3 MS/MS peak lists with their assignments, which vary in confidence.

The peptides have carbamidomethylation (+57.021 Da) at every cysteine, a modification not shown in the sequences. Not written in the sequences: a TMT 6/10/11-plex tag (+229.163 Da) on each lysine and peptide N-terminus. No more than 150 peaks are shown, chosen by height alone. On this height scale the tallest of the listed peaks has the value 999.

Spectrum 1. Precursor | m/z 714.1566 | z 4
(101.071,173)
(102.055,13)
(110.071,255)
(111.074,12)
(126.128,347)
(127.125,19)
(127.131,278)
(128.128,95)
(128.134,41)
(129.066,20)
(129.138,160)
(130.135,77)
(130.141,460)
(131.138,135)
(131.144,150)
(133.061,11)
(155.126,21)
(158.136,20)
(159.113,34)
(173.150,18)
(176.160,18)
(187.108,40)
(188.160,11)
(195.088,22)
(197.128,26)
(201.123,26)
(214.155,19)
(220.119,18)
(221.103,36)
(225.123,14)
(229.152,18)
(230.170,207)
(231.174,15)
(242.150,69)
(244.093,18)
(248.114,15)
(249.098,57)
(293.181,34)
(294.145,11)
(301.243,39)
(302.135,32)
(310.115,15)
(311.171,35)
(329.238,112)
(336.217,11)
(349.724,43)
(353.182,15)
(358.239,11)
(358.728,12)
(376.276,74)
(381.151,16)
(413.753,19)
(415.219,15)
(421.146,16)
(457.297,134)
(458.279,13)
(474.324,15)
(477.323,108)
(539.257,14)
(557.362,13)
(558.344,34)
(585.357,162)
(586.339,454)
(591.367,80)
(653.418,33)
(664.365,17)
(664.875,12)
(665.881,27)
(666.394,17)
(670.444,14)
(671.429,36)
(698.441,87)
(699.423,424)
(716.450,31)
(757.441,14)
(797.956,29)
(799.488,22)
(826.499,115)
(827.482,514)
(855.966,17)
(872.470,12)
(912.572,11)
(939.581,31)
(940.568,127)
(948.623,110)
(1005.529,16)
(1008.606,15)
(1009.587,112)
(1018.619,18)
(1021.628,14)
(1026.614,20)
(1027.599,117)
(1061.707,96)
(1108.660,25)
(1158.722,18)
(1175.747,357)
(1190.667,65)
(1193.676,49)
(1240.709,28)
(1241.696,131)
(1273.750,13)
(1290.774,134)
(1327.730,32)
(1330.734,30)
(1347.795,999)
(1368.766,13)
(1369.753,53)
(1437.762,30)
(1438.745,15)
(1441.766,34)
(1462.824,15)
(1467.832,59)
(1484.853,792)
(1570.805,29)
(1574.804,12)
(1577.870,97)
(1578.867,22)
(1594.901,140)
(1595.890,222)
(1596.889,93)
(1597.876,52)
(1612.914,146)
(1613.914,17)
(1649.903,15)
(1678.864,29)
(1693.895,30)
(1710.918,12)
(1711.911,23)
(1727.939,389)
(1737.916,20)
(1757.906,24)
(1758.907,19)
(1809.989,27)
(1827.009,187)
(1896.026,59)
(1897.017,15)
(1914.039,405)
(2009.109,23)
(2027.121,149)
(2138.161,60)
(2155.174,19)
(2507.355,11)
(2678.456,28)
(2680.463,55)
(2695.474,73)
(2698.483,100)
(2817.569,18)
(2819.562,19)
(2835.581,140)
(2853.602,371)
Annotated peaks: {"376.276": "y(1)", "477.323": "y(2)", "591.367": "y(3)", "948.623": "y(4)", "1061.707": "y(5)", "1175.747": "y(6)", "1290.774": "y(7)", "1347.795": "y(8)", "1484.853": "y(9)", "1612.914": "y(10)", "1727.939": "y(11)", "1827.009": "y(12)", "1914.039": "y(13)", "2027.121": "y(14)", "329.238": "b(1)", "457.297": "b(2)", "585.357": "b(3)", "698.441": "b(4)", "827.482": "b(5)", "940.568": "b(6)", "1027.599": "b(7)", "1241.696": "b(9)", "1369.753": "b(10)", "1678.864": "b(13)", "1158.722": "y(6)-17", "1273.750": "y(7)-17", "1467.832": "y(9)-17", "1594.901": "y(10)-18", "1595.890": "y(10)-17", "797.956": "y(10)-18^2+", "1710.918": "y(11)-17", "855.966": "y(11)-17^2+", "1809.989": "y(12)-17", "1896.026": "y(13)-18", "2009.109": "y(14)-18", "2138.161": "y(15)-18", "2507.355": "y(18)-18", "1009.587": "b(7)-18", "1108.660": "b(8)-18", "301.243": "a(1)", "557.362": "a(3)", "670.444": "a(4)", "799.488": "a(5)", "912.572": "a(6)", "2853.602": "precursor", "159.113": "int(SV-28)", "187.108": "int(SV)", "195.088": "int(HG)", "201.123": "int(IS)", "214.155": "int(QL-28)", "242.150": "int(QL)", "244.093": "int(DQ)", "302.135": "int(SVD)", "310.115": "int(HGD)", "381.151": "int(DQH)", "415.219": "int(ISVD)", "101.071": "imm. Q", "110.071": "imm. H", "230.170": "tag ion", "126.128": "reporter ion", "127.125": "reporter ion", "127.131": "reporter ion", "128.128": "reporter ion", "128.134": "reporter ion", "129.138": "reporter ion", "130.135": "reporter ion", "130.141": "reporter ion", "131.138": "reporter ion", "131.144": "reporter ion", "111.074": "imm. H isotope", "231.174": "tag ion isotope", "1596.889": "y(10)-17 isotope", "1613.914": "y(10) isotope", "1711.911": "y(11)-17 isotope", "1897.017": "y(13)-18 isotope"}
Best candidate: VQQLQ[Deamidated]ISVDQHGDNLKNTK
Assignment confidence: 90%
Close rivals: VQQ[Deamidated]LQISVDQHGDNLKNTK 5%
Molecular formula: C115[13C]12H212N31[15N]3O39; Monoisotopic mass: 2852.5965 Da; Explained intensity: 76%; Bonds covered: 18 of 18; Organism: Homo sapiens

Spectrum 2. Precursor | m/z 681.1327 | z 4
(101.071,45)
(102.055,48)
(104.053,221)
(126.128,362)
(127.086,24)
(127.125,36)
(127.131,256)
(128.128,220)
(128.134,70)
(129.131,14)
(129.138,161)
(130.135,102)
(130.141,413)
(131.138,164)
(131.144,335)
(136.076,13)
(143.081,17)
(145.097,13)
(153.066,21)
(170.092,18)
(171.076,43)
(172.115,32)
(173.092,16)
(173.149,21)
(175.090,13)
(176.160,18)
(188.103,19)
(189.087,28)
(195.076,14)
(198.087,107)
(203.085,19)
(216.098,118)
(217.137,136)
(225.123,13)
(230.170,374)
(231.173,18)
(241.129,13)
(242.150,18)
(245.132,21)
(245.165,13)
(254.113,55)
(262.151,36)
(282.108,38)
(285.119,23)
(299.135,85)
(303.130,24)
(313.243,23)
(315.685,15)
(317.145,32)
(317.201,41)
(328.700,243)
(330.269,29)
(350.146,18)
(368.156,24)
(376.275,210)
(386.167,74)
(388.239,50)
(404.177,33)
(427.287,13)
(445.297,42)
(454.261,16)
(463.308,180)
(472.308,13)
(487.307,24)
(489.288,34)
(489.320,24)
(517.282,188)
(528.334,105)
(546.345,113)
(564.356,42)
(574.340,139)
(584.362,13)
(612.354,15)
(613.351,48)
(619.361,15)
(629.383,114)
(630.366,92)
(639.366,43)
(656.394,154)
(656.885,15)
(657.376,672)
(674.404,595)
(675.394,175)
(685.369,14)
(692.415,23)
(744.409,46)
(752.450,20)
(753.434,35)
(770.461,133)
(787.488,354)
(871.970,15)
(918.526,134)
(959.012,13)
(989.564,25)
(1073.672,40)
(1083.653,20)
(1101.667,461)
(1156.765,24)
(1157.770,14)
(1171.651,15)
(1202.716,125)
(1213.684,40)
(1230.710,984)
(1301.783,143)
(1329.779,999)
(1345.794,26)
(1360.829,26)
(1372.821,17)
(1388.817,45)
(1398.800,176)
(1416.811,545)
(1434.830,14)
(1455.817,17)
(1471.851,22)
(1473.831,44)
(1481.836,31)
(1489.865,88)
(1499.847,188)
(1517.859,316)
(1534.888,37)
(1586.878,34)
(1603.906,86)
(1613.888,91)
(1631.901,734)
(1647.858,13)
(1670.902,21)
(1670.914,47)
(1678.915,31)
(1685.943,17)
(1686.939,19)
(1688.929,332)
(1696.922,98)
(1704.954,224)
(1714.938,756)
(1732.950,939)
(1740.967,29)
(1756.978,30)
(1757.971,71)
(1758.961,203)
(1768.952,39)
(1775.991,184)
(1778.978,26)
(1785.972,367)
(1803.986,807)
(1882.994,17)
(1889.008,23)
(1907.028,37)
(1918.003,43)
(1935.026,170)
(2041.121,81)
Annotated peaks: no assignments
Best candidate: no confident match

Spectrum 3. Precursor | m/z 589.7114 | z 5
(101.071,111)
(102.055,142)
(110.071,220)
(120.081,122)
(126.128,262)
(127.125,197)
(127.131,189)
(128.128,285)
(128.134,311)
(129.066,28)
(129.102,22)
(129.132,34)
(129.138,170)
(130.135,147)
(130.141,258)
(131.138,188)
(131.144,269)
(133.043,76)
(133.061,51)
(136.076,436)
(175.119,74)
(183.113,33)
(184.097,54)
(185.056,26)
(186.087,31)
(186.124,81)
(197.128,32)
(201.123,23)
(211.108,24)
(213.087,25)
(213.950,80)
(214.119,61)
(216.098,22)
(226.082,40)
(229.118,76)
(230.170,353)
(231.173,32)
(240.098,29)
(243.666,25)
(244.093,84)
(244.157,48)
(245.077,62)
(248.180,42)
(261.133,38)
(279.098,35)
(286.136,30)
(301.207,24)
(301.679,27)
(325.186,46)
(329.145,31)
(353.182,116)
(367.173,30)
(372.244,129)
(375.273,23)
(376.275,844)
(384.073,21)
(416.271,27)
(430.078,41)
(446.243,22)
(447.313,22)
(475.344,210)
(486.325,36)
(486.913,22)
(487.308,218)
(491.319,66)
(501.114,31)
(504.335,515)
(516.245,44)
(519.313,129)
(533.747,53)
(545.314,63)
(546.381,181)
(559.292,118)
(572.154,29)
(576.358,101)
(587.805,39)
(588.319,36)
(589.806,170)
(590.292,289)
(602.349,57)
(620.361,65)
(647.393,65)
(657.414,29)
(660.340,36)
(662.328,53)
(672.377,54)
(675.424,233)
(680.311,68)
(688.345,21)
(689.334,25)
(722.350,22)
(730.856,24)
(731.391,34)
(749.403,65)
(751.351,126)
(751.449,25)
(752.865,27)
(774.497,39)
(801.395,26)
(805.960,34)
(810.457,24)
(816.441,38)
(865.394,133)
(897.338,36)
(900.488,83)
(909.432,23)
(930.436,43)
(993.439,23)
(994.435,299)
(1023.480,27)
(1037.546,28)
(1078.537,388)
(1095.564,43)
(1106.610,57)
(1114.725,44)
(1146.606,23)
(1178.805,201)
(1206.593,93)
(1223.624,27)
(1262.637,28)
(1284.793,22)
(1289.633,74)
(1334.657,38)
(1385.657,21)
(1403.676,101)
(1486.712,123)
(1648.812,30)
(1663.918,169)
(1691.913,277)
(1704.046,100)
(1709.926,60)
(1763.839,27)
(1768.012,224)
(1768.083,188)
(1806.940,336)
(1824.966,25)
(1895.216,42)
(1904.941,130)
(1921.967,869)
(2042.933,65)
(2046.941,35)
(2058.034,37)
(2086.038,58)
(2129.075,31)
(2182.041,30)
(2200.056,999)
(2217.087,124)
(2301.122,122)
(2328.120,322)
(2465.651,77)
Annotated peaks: {"376.275": "y(1)", "504.335": "y(2)", "2129.075": "y(13)", "416.271": "b(2)", "545.314": "b(3)", "660.340": "b(4)", "816.441": "b(5)", "1078.537": "b(7)", "1206.593": "b(8)", "1334.657": "b(9)", "1691.913": "b(10)", "1806.940": "b(11)", "1921.967": "b(12)", "2200.056": "b(14)", "2328.120": "b(15)", "486.325": "y(2)-18", "487.308": "y(2)-17", "244.157": "y(2)-17^2+", "1904.941": "b(12)-17", "2182.041": "b(14)-18", "1663.918": "a(10)", "201.123": "int(VE-28)", "211.108": "int(VE-18)", "216.098": "int(DQ-28)", "229.118": "int(VE)", "244.093": "int(DQ)", "245.077": "int(ED)", "279.098": "int(DY)", "588.319": "int(KN[Deamidated]D)", "101.071": "imm. Q", "102.055": "imm. E", "120.081": "imm. F", "136.076": "imm. Y", "230.170": "tag ion", "126.128": "reporter ion", "127.125": "reporter ion", "127.131": "reporter ion", "128.128": "reporter ion", "128.134": "reporter ion", "129.132": "reporter ion", "129.138": "reporter ion", "130.135": "reporter ion", "130.141": "reporter ion", "131.138": "reporter ion", "131.144": "reporter ion", "231.173": "tag ion isotope"}
Best candidate: SVEDRFDQQKN[Deamidated]DYDQLQK
Assignment confidence: 95%
Close rivals: none found
Molecular formula: C119[13C]12H205N30[15N]3O43; Monoisotopic mass: 2943.5183 Da; Explained intensity: 58%; Bonds covered: 14 of 17; Organism: Homo sapiens

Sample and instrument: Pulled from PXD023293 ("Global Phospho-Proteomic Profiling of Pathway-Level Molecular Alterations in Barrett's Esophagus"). Organism(s): Homo sapiens. Cleaved with trypsin. Instrument: Q Exactive HF-X. Note that fragments of known charge are reported as if singly charged.